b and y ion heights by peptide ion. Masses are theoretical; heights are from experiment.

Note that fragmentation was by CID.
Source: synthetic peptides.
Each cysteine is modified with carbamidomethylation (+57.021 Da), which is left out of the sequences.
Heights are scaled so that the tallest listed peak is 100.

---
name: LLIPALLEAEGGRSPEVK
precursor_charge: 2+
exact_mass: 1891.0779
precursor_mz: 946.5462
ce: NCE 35
peak_mz: [472.277, 508.349, 559.309, 621.433, 667.396, 692.875, 710.912, 715.410, 728.394, 734.517, 772.431, 776.920, 823.959, 829.453, 833.462, 863.560, 873.493, 890.004, 934.597, 958.495, 1029.532, 1063.640, 1120.661, 1158.575, 1271.659, 1333.784, 1384.743, 1420.816, 1455.780, 1552.833, 1646.911, 1665.917, 1745.980]
intensity: [5, 6, 5, 6, 2, 2, 1, 2, 1, 1, 4, 100, 1, 17, 20, 3, 3, 2, 3, 5, 13, 3, 1, 13, 14, 8, 4, 9, 2, 25, 10, 1, 4]
assignment: ["y4", "b5", "y5", "b6", "b13++", "y13++", "b14++", "y6", "y14++", "b7", "y7", "y15++", "b16++", "y8", "y16++", "b8", "b17++", "y17++", "b9", "y9", "y10", "b10", "b11", "y11", "y12", "b13", "y13", "b14", "y14", "y15", "b16", "y16", "b17"]

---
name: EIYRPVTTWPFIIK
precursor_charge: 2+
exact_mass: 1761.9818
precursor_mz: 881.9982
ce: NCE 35
peak_mz: [260.197, 373.281, 520.349, 552.826, 562.298, 573.801, 601.353, 617.402, 622.327, 659.351, 679.403, 695.861, 752.403, 758.420, 760.935, 803.481, 808.945, 817.477, 859.467, 904.529, 960.515, 1005.577, 1104.645, 1146.594, 1201.698, 1243.647, 1390.715, 1503.799, 1520.862, 1616.884]
intensity: [5, 6, 2, 1, 13, 8, 4, 39, 22, 3, 2, 17, 16, 10, 13, 8, 3, 22, 17, 4, 13, 4, 3, 100, 22, 1, 26, 39, 1, 19]
assignment: ["y2", "y3", "y4", "y9++", "b4", "b9++", "y10++", "y5", "b10++", "b5", "y11++", "b11++", "b12++", "b6", "y12++", "y6", "b13++", "y13++", "b7", "y7", "b8", "y8", "y9", "b9", "y10", "b10", "b11", "b12", "y12", "b13"]

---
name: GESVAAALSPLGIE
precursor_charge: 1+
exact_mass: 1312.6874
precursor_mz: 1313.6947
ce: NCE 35
peak_mz: [444.209, 528.303, 586.283, 615.335, 699.367, 728.419, 786.399, 799.456, 870.493, 883.452, 941.530, 996.536, 1053.557, 1127.631, 1166.642]
intensity: [2, 17, 2, 30, 8, 8, 17, 10, 9, 5, 3, 16, 27, 3, 100]
assignment: ["b5", "y5", "b7", "y6", "b8", "y7", "b9", "y8", "y9", "b10", "y10", "b11", "b12", "y12", "b13"]

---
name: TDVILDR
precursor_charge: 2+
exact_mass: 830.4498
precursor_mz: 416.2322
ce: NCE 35
peak_mz: [175.119, 217.082, 290.146, 308.195, 316.150, 403.230, 429.234, 516.314, 542.318, 615.382, 657.345, 730.409]
intensity: [2, 48, 12, 9, 56, 68, 18, 95, 7, 100, 2, 3]
assignment: ["y1", "b2", "y2", "y5++", "b3", "y3", "b4", "y4", "b5", "y5", "b6", "y6"]

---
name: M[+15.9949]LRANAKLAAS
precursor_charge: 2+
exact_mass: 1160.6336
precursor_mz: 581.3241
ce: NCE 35
peak_mz: [361.208, 401.224, 417.228, 451.264, 457.766, 488.265, 489.303, 493.284, 528.803, 560.340, 602.308, 673.345, 674.383, 745.420, 801.440, 914.524, 985.561]
intensity: [5, 9, 18, 2, 50, 7, 5, 59, 100, 2, 11, 43, 12, 1, 32, 9, 3]
assignment: ["y4", "b7++", "b3", "y9++", "b8++", "b4", "y5", "b9++", "b10++", "y6", "b5", "b6", "y7", "y8", "b7", "b8", "b9"]

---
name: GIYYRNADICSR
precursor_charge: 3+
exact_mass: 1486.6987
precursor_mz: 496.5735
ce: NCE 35
peak_mz: [171.113, 268.136, 334.176, 419.714, 422.182, 477.227, 533.769, 535.266, 577.772, 613.785, 650.293, 659.304]
intensity: [5, 1, 2, 4, 6, 6, 4, 6, 11, 1, 9, 100]
assignment: ["b2", "y4++", "b3", "b7++", "y3", "b8++", "b9++", "y4", "y9++", "b10++", "y5", "y10++"]

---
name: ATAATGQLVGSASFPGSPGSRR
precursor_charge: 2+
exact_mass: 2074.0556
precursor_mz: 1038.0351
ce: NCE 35
peak_mz: [416.214, 572.326, 601.294, 603.305, 659.358, 681.350, 714.378, 737.892, 801.921, 813.446, 830.432, 870.468, 880.956, 916.474, 950.979, 951.993, 957.500, 960.501, 1002.516, 1047.533, 1115.569, 1118.570, 1205.602, 1262.638, 1361.692, 1503.744, 1659.856, 1900.951]
intensity: [14, 29, 14, 7, 7, 29, 36, 29, 29, 100, 64, 7, 50, 43, 7, 64, 29, 43, 36, 14, 14, 21, 36, 57, 21, 14, 7, 86]
assignment: ["b5", "y5", "b7", "y12++", "y6", "y14++", "b8", "y15++", "y16++", "b9", "y17++", "b10", "y18++", "y19++", "b21++", "y20++", "b11", "y9", "y21++", "y10", "b13", "y11", "y12", "b14", "y14", "b17", "y17", "b21"]

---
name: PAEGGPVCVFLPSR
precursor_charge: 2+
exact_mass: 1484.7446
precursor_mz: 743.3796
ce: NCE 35
peak_mz: [262.151, 298.140, 355.161, 359.204, 412.183, 472.288, 509.235, 537.792, 566.303, 594.813, 608.304, 619.356, 659.335, 694.853, 718.425, 768.334, 867.403, 878.455, 977.524, 1014.471, 1074.576, 1127.555, 1131.598, 1188.619, 1224.608, 1311.640, 1317.662, 1388.699]
intensity: [3, 14, 8, 100, 10, 42, 2, 4, 3, 3, 20, 52, 17, 4, 28, 9, 19, 54, 2, 23, 62, 75, 28, 54, 2, 4, 27, 5]
assignment: ["y2", "b3", "b4", "y3", "b5", "y4", "b6", "y9++", "y10++", "y11++", "b7", "y5", "y12++", "y13++", "y6", "b8", "b9", "y7", "y8", "b10", "y9", "b11", "y10", "y11", "b12", "b13", "y12", "y13"]